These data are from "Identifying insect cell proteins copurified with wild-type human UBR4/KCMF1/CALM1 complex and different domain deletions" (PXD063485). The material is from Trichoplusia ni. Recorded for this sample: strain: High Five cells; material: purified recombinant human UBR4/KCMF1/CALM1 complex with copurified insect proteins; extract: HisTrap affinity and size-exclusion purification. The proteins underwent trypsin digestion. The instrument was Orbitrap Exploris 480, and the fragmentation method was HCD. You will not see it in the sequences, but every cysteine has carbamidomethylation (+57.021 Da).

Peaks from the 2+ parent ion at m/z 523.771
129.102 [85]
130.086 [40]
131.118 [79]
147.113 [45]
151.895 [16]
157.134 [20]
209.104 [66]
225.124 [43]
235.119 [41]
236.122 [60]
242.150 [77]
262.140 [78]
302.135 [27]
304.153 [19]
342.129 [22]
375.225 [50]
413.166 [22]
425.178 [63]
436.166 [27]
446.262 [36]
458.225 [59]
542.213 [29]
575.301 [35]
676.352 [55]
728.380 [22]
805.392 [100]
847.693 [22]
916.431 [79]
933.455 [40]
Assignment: IQETEAIDK
Conf.: 99%
Other candidates: -
Molecular formula: C44H75N11O18
Theoretical neutral mass: 1045.5292 Da
Share of listed intensity explained: 63%
Observed mass: 1045.527 Da
Peaks accounted for: {"129.102": "y1-H2O+", "130.086": "y1-NH3+", "147.113": "y1+", "225.124": "b2-NH3+", "242.150": "b2+", "262.140": "y2+", "302.135": "internal TEA", "375.225": "y3+", "446.262": "y4+", "458.225": "y8-H2O++", "575.301": "y5+", "676.352": "y6+", "805.392": "y7+", "916.431": "y8-NH3+", "933.455": "y8+"}